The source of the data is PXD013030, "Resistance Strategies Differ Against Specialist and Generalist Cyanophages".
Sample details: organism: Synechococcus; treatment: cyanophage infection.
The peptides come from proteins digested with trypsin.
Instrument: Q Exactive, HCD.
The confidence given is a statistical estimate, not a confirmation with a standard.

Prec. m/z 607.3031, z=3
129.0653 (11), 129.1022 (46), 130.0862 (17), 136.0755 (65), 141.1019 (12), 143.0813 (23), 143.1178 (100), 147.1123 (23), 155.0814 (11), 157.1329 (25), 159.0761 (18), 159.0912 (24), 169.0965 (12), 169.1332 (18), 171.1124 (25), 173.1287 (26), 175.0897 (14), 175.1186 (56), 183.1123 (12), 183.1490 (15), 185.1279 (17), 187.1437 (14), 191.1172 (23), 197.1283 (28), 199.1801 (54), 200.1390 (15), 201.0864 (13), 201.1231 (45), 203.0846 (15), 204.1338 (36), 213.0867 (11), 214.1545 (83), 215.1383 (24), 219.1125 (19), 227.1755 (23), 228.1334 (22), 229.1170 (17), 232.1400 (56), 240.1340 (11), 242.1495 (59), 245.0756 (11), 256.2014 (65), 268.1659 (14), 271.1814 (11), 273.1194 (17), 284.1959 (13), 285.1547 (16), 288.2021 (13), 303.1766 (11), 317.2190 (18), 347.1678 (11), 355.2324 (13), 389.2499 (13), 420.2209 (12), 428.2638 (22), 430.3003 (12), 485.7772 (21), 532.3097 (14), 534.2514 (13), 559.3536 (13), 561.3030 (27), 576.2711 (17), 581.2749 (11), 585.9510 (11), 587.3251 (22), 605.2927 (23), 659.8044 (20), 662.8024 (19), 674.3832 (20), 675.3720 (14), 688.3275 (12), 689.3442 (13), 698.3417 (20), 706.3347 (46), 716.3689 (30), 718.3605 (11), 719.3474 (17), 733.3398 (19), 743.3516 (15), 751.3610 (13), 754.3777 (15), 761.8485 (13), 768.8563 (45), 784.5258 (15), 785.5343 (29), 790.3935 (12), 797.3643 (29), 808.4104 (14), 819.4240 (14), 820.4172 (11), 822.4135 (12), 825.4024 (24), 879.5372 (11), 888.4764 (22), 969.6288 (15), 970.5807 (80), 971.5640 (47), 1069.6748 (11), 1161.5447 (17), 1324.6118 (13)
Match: [+57.0215]-LIAFYDDNHITIDGR
Conf.: 90%
PTMs: carbamidomethylation on the N-terminus
Calculated mass: 1818.8901 Da
Mass error: -1.4 ppm
Matched intensity: 24%
Cleavages seen: 9 of 14
Measured neutral mass: 1818.887 Da
Order not fixed by the main ion series: Y5-H9, T11-I12
Peak assignments: y(1) = 175.1186, y(2) = 232.1400, y(3) = 347.1678, y(5) = 561.3030, y(6) = 674.3832, y(11)++ = 659.8044, y(12)++ = 733.3398, y(13)++ = 768.8563, y(14)++ = 825.4024, b(1) = 171.1124, b(2) = 284.1959, b(3) = 355.2324, a(1) = 143.1178, a(2) = 256.2014, imm(Y) = 136.0755